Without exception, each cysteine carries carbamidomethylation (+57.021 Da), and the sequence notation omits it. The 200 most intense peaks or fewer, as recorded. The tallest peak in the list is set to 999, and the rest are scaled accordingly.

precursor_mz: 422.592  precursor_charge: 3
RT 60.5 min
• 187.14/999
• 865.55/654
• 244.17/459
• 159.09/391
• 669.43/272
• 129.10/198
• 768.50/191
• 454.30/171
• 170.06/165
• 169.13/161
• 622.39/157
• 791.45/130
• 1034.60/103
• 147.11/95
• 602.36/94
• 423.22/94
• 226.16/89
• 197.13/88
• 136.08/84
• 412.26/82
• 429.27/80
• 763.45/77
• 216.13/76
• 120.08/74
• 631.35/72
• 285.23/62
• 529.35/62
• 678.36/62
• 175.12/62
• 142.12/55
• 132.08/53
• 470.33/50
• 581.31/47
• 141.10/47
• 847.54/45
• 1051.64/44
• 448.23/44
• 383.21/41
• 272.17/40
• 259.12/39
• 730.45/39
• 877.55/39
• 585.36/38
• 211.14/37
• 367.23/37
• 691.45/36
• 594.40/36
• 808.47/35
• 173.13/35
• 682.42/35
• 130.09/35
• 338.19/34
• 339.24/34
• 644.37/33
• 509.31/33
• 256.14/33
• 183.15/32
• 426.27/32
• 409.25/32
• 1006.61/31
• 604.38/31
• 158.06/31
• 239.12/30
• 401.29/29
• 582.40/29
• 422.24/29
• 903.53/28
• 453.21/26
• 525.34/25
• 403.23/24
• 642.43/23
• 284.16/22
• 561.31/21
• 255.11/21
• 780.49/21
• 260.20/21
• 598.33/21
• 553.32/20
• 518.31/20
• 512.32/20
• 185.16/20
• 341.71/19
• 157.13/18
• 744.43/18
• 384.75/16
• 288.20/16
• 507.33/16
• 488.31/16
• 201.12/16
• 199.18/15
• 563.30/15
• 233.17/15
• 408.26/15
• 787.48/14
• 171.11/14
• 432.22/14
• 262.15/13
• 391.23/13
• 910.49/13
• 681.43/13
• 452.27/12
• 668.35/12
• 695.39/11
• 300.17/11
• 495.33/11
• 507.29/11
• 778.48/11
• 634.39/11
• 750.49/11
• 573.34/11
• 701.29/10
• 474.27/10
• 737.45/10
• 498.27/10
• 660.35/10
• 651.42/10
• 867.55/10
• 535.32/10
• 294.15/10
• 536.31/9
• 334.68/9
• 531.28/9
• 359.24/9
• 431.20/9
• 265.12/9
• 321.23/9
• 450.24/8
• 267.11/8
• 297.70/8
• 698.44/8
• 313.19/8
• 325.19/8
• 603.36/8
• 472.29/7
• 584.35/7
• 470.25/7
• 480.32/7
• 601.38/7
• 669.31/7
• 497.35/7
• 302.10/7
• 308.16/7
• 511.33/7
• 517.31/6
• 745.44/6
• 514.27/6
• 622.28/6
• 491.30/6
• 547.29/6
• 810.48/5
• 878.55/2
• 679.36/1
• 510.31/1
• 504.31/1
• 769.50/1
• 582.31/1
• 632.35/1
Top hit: TIWPVSKPIPK, probability 99%
Modified residues: none
Formula: C62H100N14O14
Cleavages seen: 8 of 10
Measured neutral mass: 1264.754 Da
Residues the ladder does not order: T1-I2, P8-I9
Fragment ions: y1 (147.11), y2 (244.17), y4 (454.30), y5 (582.40), y6 (669.43), y7 (768.50), y7(2+) (384.75), y8 (865.55), y9 (1051.64), b4 (498.27), y1-H2O (129.10), y1-NH3 (130.09), y2-H2O (226.16), y3-H2O (339.24), y6-H2O (651.42), y7-H2O (750.49), y8-H2O (847.54), y9-NH3 (1034.60), b2-H2O (197.13), b3-H2O (383.21), a2 (187.14), internal PI-CO (183.15), internal PI (211.14), internal SK (216.13), internal IW-CO (272.17), internal PVS (284.16), internal IW (300.17), internal SKP (313.19), internal PVSK (412.26), internal SKPI (426.27), internal PVSKP (509.31), internal PVSKPI (622.39), immonium W (159.09), internal PVSKP isotope (510.31), y7 isotope (769.50)

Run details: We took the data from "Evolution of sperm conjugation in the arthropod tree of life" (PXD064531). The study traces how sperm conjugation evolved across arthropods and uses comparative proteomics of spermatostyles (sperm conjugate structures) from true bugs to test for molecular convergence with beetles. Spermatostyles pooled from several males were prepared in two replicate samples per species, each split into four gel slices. Sample conditions: organism: Cuerna striata; material: spermatostyles (pooled from several males); extract: SDS-PAGE gel slice, in-gel tryptic digest; fraction: gel slice 2. Digestion: trypsin. The measurements were made on Orbitrap Fusion Lumos.